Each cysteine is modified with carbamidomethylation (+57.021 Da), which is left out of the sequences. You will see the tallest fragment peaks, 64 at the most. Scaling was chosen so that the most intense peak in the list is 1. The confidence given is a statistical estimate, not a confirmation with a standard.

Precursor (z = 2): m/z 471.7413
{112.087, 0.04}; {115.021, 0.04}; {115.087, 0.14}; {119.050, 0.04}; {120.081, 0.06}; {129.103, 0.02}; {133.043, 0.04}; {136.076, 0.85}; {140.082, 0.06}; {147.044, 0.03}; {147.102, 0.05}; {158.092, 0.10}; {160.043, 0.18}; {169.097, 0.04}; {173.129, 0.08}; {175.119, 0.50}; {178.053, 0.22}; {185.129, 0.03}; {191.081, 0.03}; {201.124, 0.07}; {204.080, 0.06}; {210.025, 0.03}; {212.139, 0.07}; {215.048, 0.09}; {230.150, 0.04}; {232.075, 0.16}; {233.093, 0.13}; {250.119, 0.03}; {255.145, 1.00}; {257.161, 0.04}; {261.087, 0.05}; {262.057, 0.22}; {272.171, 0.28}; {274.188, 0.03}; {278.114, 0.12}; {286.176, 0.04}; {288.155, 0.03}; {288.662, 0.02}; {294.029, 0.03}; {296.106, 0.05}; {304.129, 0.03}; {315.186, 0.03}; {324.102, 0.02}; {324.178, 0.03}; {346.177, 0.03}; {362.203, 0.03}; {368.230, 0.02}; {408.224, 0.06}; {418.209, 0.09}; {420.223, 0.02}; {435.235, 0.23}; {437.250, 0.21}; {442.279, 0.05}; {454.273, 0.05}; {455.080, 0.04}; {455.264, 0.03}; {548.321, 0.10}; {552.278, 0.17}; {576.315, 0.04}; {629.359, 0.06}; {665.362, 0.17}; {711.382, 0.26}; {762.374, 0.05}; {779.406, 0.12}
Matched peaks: y1 = 175.12; y2 = 274.19; y3 = 437.25; y4 = 552.28; y5 = 665.36; y6 = 779.41; b2 = 278.11; y1-NH3 = 158.09; y2-NH3 = 257.16; y3-NH3 = 420.22; y5-H2O^2 = 324.18; y6-NH3 = 762.37; b2-NH3 = 261.09; a2 = 250.12; immonium R-NH3 = 112.09; immonium Y = 136.08
Proposed sequence: YNIDYVR [90%]
Modifications: none
Bonds covered: 6 of 6
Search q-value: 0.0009
Protein match: GH16 domain-containing protein (CHLRE_02g115950v5, A0A2K3E3A1)
Residues: 314-320
Organism: Chlamydomonas reinhardtii

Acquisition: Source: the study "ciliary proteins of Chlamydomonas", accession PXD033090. The sample comes from Chlamydomonas reinhardtii. Sample conditions: strain: 21gr (CC-1690, mt+); genotype: wild type; material: cilia. Digestion: trypsin. The spectra come from Q Exactive HF, and fragmentation was by HCD.